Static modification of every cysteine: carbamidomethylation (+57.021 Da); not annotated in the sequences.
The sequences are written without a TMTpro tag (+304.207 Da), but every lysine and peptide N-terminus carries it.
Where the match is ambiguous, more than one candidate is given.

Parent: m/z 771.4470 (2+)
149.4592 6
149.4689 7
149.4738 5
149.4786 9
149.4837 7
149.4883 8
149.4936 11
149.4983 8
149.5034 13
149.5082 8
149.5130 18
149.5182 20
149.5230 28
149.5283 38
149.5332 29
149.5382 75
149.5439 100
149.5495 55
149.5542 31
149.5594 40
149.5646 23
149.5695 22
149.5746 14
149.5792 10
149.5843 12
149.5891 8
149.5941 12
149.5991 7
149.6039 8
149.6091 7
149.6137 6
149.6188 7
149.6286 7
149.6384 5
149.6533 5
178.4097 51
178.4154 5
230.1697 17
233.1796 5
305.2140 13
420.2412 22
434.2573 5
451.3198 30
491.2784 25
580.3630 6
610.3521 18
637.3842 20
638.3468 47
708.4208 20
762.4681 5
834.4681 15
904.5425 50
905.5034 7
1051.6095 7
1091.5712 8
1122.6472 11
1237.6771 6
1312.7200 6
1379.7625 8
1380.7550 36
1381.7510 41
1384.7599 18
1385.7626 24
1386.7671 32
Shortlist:
- DAFPVAGQ(deam)K: almost certain
Formula: C58[13C]14H114N12[15N]4O20 | Intensity explained: 24% | Observed mass: 1540.879 Da | Residues the ladder does not order: P4-V5
Ions assigned: {"y1": 451.3198, "y2": 580.3630, "y3": 637.3842, "y4": 708.4208, "y6": 904.5425, "y7": 1051.6095, "y8": 1122.6472, "b1": 420.2412, "b2": 491.2784, "b3": 638.3468, "b5": 834.4681, "b6": 905.5034, "b8": 1091.5712, "a3": 610.3521, "cleaved tag": 305.2140}

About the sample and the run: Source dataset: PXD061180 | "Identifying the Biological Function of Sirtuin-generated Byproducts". Source species: Homo sapiens. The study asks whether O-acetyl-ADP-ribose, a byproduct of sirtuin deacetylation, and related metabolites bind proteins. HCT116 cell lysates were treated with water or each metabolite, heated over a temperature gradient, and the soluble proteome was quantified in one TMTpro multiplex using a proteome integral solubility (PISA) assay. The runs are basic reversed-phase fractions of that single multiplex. Proteolysis: trypsin. Spectra from Orbitrap Fusion Lumos, fragmentation method HCD.